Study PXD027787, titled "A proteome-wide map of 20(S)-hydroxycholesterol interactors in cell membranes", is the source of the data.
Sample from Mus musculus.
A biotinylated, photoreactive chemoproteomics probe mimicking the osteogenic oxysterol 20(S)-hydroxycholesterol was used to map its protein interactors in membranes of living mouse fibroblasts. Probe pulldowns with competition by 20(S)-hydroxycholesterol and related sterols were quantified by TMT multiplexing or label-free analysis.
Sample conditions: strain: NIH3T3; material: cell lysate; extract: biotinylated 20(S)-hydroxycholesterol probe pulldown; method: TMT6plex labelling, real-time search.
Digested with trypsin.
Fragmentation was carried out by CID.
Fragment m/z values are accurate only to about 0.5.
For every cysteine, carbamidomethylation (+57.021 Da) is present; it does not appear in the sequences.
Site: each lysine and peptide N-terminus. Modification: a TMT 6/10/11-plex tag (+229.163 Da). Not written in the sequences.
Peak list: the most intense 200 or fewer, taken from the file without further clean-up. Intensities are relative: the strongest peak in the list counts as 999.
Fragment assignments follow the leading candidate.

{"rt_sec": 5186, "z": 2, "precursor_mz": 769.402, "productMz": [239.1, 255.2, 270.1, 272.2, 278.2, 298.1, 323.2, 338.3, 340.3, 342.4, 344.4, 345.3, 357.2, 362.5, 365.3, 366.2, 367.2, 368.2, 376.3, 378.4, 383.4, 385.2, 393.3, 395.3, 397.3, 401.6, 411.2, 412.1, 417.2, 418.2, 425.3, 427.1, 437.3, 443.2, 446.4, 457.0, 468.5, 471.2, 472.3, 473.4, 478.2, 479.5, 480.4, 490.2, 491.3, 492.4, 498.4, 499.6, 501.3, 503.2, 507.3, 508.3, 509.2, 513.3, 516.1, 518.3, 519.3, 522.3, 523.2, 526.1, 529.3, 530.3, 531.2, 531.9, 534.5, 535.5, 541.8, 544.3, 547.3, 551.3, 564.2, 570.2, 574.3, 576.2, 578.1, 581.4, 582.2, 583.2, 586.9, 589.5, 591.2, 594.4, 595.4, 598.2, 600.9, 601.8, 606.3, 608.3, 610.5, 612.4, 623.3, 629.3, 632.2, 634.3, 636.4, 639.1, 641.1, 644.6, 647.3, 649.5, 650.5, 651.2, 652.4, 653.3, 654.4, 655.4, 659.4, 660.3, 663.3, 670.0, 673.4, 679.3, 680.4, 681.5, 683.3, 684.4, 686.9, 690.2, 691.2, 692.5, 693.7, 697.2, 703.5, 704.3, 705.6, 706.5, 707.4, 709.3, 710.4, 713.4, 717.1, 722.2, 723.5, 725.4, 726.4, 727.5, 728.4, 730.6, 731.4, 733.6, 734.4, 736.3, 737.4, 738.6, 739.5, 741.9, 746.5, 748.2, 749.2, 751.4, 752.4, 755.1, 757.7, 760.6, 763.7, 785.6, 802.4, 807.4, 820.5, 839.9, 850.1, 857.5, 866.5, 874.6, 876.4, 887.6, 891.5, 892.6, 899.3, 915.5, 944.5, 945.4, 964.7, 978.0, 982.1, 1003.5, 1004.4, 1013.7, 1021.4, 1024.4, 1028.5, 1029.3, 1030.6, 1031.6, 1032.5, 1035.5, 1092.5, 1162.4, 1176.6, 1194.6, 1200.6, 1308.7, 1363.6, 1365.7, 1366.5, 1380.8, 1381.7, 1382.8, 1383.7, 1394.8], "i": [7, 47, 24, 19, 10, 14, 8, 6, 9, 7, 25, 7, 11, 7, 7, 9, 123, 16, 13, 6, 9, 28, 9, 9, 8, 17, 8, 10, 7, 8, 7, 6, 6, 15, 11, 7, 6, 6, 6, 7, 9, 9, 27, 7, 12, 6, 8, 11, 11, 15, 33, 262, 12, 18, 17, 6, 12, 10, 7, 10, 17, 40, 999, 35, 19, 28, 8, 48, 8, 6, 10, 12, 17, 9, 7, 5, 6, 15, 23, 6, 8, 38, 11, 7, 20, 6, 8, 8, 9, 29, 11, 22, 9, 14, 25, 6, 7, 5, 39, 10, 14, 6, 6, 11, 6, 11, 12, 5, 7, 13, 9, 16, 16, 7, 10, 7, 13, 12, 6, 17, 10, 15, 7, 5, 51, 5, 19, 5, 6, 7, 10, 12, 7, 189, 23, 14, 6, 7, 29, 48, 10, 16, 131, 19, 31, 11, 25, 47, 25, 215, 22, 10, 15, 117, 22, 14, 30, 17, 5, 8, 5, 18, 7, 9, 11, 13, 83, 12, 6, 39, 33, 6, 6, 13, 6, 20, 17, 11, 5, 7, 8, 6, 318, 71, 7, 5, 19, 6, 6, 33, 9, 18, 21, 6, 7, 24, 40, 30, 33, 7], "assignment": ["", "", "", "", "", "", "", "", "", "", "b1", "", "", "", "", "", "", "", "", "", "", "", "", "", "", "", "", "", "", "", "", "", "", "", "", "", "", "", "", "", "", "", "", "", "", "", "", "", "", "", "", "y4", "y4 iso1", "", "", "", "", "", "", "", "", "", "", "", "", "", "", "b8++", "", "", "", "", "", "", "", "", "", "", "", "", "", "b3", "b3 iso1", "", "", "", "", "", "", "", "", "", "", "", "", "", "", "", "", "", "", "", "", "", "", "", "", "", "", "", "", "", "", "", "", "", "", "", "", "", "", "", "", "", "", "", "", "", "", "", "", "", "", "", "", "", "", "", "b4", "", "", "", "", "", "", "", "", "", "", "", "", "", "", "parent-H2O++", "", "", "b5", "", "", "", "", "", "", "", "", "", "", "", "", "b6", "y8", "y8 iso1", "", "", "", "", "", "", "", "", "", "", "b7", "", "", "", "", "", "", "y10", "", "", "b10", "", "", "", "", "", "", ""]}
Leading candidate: NYSHALDGLYR, probability 0.99
Elemental formula: C66[13C]4H105N18[15N]O20
Calculated mass: 1536.7888 Da
Matched intensity: 20%
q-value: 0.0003
Source protein: Mitochondrial dicarboxylate carrier (Slc25a10, Q9QZD8)
Location: 139-149
Organism: Mus musculus
Stretches of unproven order: Y2-S3, L9-Y10